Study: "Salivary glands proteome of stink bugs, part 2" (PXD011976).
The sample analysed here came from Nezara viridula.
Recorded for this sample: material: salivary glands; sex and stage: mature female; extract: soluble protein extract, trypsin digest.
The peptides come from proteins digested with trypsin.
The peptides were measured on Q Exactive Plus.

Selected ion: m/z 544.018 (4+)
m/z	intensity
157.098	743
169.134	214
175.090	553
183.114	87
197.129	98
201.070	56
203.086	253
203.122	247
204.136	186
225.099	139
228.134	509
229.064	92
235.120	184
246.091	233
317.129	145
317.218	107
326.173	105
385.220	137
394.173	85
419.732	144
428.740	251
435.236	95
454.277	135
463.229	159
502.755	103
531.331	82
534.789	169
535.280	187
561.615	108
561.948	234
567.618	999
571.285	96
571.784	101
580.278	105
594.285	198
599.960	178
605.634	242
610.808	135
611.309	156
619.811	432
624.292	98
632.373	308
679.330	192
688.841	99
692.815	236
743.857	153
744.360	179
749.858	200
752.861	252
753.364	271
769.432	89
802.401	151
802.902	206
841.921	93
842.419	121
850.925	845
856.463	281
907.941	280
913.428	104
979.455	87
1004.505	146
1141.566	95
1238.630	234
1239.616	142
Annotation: 204.136 [y2] | 317.218 [y3] | 454.277 [y4] | 1004.505 [y10] | 502.755 [y10++] | 1141.566 [y11] | 571.285 [y11++] | 1238.630 [y12] | 619.811 [y12++] | 752.861 [y14++] | 802.401 [y15++] | 850.925 [y16++] | 567.618 [y16+++] | 907.941 [y17++] | 605.634 [y17+++] | 157.098 [b2] | 228.134 [b3] | 743.857 [y14-H2O++] | 841.921 [y16-H2O++] | 842.419 [y16-NH3++] | 169.134 [PV-CO internal] | 175.090 [AM-CO internal] | 197.129 [PV internal] | 203.086 [AM internal] | 235.120 [HP internal] | 246.091 [MN internal] | 317.129 [AMN internal] | 326.173 [PVE internal] | 463.229 [PVEH internal] | 571.784 [y11++ isotope] | 744.360 [y14-H2O++ isotope] | 753.364 [y14++ isotope] | 802.902 [y15++ isotope]
Likeliest peptide: GVAMNPVEHPHGGGNHQHIGK, 99%
Chemical formula: C92H141N33O27S
Intensity explained: 65%
Bond coverage: 12 of 20
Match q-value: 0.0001
Neutral mass: 2172.043 Da
Residues whose order the peaks leave open: G1-V2, E8-H9, G12-Q17, G20-K21